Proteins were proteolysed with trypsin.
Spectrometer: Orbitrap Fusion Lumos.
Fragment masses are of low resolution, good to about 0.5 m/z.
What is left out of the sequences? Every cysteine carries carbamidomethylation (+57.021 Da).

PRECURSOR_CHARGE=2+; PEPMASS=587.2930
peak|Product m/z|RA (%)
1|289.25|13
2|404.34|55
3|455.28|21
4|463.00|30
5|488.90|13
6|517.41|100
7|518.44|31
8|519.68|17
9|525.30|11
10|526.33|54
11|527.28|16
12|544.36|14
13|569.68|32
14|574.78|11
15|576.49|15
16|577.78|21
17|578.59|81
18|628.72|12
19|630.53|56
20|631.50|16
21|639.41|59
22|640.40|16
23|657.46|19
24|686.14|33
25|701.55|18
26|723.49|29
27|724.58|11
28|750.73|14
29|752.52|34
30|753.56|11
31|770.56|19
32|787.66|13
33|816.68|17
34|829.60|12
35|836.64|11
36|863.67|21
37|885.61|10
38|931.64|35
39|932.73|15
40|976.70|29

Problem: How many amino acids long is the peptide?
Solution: 10 residues long.

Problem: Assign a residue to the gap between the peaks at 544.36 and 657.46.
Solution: The gap comes to 113.10. The residue that fits is leucine or isoleucine (L/I), residue mass 113.08.

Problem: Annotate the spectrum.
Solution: 289.25 y2, 404.34 y3, 455.28 b4-H2O, 517.41 y4, 518.44 y4 iso1, 526.33 b5-H2O, 527.28 b5-H2O iso1, 544.36 b5, 578.59 p-H2O 2+, 630.53 y5, 631.50 y5 iso1, 639.41 b6-H2O, 640.40 b6-H2O iso1, 657.46 b6, 701.55 y6, 752.52 b7-H2O, 753.56 b7-H2O iso1, 770.56 b7, 816.68 y7, 885.61 b8, 931.64 y8, 932.73 y8 iso1

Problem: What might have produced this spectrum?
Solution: EIDDALLDNR (99%)

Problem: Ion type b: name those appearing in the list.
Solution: b5, b6, b7 and b8.